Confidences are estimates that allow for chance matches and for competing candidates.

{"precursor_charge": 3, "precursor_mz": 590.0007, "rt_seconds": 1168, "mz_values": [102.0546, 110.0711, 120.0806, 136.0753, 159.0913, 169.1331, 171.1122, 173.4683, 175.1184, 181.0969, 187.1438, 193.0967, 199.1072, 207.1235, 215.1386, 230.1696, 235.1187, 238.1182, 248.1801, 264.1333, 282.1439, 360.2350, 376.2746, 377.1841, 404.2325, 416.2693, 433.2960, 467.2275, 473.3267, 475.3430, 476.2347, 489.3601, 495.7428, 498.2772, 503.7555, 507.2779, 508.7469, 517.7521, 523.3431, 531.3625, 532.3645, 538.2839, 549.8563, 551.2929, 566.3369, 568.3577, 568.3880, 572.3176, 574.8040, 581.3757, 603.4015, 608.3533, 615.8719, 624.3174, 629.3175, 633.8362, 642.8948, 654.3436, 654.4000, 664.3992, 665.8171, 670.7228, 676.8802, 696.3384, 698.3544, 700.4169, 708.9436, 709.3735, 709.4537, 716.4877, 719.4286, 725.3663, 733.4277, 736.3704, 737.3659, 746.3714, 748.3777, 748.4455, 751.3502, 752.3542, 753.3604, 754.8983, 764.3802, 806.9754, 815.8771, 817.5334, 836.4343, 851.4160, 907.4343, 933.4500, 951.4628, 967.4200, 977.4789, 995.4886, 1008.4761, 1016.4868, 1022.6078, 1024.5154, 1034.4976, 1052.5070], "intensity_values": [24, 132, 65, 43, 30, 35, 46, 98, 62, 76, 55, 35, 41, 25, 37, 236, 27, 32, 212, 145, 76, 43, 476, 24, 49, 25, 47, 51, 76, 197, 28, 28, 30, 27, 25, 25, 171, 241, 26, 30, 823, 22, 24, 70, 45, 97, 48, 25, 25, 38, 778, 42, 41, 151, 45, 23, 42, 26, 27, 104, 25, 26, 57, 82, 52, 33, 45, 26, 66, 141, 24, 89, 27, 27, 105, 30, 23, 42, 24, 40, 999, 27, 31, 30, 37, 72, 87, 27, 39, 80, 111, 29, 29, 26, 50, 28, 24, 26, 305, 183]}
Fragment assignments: 136.08 Y immonium | 171.11 internal PT-28 | 181.10 internal PT-18 | 187.14 internal TI-28 | 199.11 internal PT | 215.14 internal TI | 230.17 tag ion | 376.27 y1 | 404.23 b2 | 475.34 y2 | 532.36 y3 | 603.40 y4 | 716.49 y5 | 725.37 a4 | 753.36 b4 | 817.53 y6 | 933.45 b6-18 | 951.46 b6 | 1024.52 a7 | 1034.50 b7-18 | 1052.51 b7
Rank 1: (tmt)-SSYE(cam)PTTIAGVK(tmt) (outside chance)
Neutral mass: 1766.980 Da

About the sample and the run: The analysed material came from Thermochaetoides thermophila. Experimental condition: strain: CGMCC 3.17990; material: mycelium; medium: CCM medium; time: 3 days growth; temperature: 30, 50 and 55 °C mixed in one TMT set; fraction: 5. Digestion was done with trypsin. Instrument = Q Exactive Plus; fragmentation = HCD.